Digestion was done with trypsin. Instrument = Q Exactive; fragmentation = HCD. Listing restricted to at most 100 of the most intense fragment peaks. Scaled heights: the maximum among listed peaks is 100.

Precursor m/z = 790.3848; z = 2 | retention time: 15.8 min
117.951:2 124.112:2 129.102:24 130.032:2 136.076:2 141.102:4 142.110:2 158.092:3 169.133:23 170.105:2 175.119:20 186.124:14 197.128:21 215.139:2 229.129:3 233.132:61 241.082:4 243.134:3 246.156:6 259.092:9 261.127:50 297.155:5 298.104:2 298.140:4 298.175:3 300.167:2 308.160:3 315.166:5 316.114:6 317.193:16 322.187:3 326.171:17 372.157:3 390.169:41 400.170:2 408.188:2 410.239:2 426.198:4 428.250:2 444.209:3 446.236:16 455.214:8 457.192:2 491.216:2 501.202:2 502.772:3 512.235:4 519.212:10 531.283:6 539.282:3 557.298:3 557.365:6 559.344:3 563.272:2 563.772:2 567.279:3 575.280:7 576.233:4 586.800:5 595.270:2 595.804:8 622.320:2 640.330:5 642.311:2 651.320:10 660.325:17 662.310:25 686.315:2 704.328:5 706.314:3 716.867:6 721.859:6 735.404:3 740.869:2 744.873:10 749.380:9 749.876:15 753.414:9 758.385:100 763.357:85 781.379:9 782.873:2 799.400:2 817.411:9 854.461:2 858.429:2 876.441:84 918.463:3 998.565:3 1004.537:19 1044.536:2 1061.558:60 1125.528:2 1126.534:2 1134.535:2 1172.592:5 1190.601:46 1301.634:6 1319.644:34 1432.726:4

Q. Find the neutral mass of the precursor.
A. 1578.755 Da, which is the difference m/z − 1.00728 multiplied by 2.

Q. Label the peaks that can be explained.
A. 175.119 -> y1, 246.156 -> y2, 317.193 -> y3, 446.236 -> y4, 575.280 -> y5, 662.310 -> y6, 763.357 -> y7, 876.441 -> y8, 1004.537 -> y9, 502.772 -> y9(2+), 1061.558 -> y10, 531.283 -> y10(2+), 1190.601 -> y11, 595.804 -> y11(2+), 1319.644 -> y12, 660.325 -> y12(2+), 1432.726 -> y13, 716.867 -> y13(2+), 261.127 -> b2, 390.169 -> b3, 519.212 -> b4, 576.233 -> b5, 704.328 -> b6, 817.411 -> b7, 918.463 -> b8, 1134.535 -> b10, 158.092 -> y1-NH3, 229.129 -> y2-NH3, 300.167 -> y3-NH3, 858.429 -> y8-H2O, 1044.536 -> y10-NH3, 1172.592 -> y11-H2O, 586.800 -> y11-H2O(2+), 1301.634 -> y12-H2O, 651.320 -> y12-H2O(2+), 197.128 -> b2-CH4SO, 326.171 -> b3-CH4SO, 372.157 -> b3-H2O, 455.214 -> b4-CH4SO, 501.202 -> b4-H2O, 512.235 -> b5-CH4SO, 640.330 -> b6-CH4SO, 686.315 -> b6-H2O, 753.414 -> b7-CH4SO, 799.400 -> b7-H2O, 854.461 -> b8-CH4SO, 233.132 -> a2, 491.216 -> a4, 758.385 -> prec-CH4SO(2+), 781.379 -> prec-H2O(2+), 186.124 -> GK internal, 215.139 -> IT internal, 241.082 -> EE-H2O internal, 243.134 -> LE internal, 259.092 -> EE internal, 297.155 -> EGK-H2O internal, 298.104 -> EEG-H2O internal, 315.166 -> EGK internal, 316.114 -> EEG internal, 428.250 -> EGKI internal, 444.209 -> EEGK internal

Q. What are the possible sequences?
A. M[Oxidation]LEEGKITSEEAAR
How sure: confident

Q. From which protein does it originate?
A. YvlB/LiaX N-terminal domain-containing protein (Cthe_2130, A3DHA6, Acetivibrio thermocellus), residues 43 to 56.

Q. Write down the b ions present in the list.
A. b2, b3, b4, b5, b6, b7, b8 and b10.